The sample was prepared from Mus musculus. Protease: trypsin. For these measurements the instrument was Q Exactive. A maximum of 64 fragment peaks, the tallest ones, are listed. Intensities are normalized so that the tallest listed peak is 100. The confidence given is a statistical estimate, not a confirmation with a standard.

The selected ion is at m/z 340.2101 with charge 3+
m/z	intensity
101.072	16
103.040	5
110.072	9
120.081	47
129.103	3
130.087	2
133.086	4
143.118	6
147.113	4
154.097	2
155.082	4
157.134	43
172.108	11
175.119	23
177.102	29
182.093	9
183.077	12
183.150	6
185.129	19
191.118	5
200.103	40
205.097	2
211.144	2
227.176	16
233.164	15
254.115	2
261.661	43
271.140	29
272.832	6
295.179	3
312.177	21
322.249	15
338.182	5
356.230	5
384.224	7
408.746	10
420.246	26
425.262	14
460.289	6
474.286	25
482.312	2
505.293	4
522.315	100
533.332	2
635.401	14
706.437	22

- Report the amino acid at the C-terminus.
  Arginine, R.

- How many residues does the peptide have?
  9 residues in total.

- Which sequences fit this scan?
  LAQAIPLHR (confidence 0.99)

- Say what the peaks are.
  175.119: y(1)
312.177: y(2)
425.262: y(3)
522.315: y(4)
261.661: y(4)^2
635.401: y(5)
706.437: y(6)
185.129: b(2)
384.224: b(4)
505.293: y(4)-17
295.179: b(3)-18
157.134: a(2)
356.230: a(4)
172.108: internal AQ-28
183.150: internal IP-28
200.103: internal AQ
211.144: internal IP
271.140: internal AQA
101.072: Q immonium
110.072: H immonium

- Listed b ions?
  b2 and b4.